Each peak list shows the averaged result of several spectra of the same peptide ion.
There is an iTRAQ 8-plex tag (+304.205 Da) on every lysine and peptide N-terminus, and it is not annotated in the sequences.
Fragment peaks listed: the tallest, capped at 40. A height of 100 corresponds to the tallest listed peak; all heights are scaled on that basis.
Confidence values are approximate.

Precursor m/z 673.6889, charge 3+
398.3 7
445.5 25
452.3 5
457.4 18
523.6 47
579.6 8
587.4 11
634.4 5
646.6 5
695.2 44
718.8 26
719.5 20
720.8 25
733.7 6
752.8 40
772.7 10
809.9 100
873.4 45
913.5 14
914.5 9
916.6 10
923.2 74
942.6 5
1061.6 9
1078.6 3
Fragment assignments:
923.2  b14++
873.4  b13++
457.4  y8-H2O++
913.5  a6+ or y8-H2O+
587.4  y5+
772.7  b11-H2O++
1061.6  y9-NH3+
1078.6  y9+
Hits:
1. ALASYMFNTEEALVR: 60%

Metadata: Sample from Arabidopsis thaliana. How were the ions fragmented? By CID. MS2 resolution: low (0.5 m/z tolerance).